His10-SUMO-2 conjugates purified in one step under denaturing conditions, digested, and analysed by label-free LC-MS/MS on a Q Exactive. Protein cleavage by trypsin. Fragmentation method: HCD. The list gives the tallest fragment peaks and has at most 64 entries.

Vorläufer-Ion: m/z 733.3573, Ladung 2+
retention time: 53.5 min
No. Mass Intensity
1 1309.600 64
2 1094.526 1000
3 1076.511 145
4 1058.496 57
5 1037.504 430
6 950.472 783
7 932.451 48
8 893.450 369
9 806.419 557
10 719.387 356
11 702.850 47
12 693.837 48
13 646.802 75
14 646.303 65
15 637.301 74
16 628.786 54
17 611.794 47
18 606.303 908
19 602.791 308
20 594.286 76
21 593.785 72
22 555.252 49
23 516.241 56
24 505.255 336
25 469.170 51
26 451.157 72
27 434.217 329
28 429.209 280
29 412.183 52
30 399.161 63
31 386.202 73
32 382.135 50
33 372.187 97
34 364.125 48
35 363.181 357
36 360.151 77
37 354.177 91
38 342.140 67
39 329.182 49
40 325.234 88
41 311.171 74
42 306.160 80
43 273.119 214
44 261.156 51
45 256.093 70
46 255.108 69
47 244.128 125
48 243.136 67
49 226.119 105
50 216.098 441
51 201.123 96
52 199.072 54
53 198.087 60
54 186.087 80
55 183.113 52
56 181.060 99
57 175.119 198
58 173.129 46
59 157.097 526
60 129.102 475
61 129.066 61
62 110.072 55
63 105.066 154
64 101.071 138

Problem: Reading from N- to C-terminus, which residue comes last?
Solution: That is arginine (R).

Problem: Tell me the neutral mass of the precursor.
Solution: From (m/z − 1.00728) × 2 we get 1464.700 Da.

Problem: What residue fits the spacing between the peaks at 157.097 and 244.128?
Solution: The match is serine (S): gap 87.031, residue mass 87.032.

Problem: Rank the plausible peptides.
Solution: [+43.0058]-LSQGSGSSITAAGMR (confidence 99%)

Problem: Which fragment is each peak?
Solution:
175.119 → y1
306.160 → y2
363.181 → y3
434.217 → y4
505.255 → y5
606.303 → y6
719.387 → y7
806.419 → y8
893.450 → y9
950.472 → y10
1037.504 → y11
1094.526 → y12
611.794 → y13^2
157.097 → b1
244.128 → b2
372.187 → b3
429.209 → b4
516.241 → b5
1076.511 → y12-H2O
602.791 → y13-H2O^2
646.303 → y14-H2O^2
646.802 → y14-NH3^2
226.119 → b2-H2O
354.177 → b3-H2O
412.183 → b4-NH3
555.252 → b6-H2O
129.102 → a1
129.066 → int AG
173.129 → int SI-CO
183.113 → int SI-H2O
186.087 → int QG
198.087 → int SQ-H2O
201.123 → int SI
216.098 → int SQ
255.108 → int SQG-H2O
273.119 → int SQG
360.151 → int SQGS
101.071 → imm Q

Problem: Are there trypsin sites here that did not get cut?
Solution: None were missed.